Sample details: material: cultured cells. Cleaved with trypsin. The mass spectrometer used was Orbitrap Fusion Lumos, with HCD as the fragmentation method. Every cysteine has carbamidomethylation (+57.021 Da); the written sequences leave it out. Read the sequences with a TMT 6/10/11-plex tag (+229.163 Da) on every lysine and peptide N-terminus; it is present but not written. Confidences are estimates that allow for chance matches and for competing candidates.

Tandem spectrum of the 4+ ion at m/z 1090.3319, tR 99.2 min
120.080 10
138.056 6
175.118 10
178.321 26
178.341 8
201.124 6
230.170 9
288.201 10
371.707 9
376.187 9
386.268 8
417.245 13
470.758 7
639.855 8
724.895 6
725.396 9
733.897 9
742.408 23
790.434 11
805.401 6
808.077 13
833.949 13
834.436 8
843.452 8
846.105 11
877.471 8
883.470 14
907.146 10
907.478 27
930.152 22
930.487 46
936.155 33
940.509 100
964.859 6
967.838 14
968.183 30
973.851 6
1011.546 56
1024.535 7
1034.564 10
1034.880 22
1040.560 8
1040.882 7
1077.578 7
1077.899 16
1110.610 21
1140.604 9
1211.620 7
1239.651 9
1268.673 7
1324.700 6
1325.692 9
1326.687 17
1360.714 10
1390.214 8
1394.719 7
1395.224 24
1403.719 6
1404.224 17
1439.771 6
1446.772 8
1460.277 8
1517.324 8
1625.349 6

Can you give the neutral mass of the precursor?
Multiplying (m/z − 1.00728) by 4 gives a neutral mass of 4357.298 Da.

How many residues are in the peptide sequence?
The peptide is 40 residues long.

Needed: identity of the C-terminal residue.
Residue: arginine (R).

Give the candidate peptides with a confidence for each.
  RPPGPTTSPASTSLSSPGQRDDLIASILSEVAPTPLDELR [confident]

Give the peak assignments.
175.118: y1, 288.201: y2, 417.245: y3, 742.408: y6, 371.707: y6^2+, 843.452: y7, 940.509: y8, 470.758: y8^2+, 1011.546: y9, 1110.610: y10, 1239.651: y11, 1326.687: y12, 1439.771: y13, 1390.214: y26^2+, 1446.772: y27^2+, 964.859: y27^3+, 386.268: b1, 639.855: b11^2+, 733.897: b13^2+, 790.434: b14^2+, 833.949: b15^2+, 877.471: b16^2+, 1211.620: b22^2+, 808.077: b22^3+, 1324.700: b24^2+, 883.470: b24^3+, 907.146: b25^3+, 1403.719: b26^2+, 936.155: b26^3+, 1460.277: b27^2+, 973.851: b27^3+, 1040.560: b29^3+, 725.396: y6-17, 724.895: b13-18^2+, 1394.719: b26-18^2+, 1395.224: b26-17^2+, 201.124: internal SL, 230.170: cleaved tag, 907.478: b25^3+ isotope, 1404.224: b26^2+ isotope

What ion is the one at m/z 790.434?
m/z 790.434 is identified as b14^2+, representing the first 14 residues (RPPGPTTSPASTSL), charge 2+.

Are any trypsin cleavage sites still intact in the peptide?
1: after R20.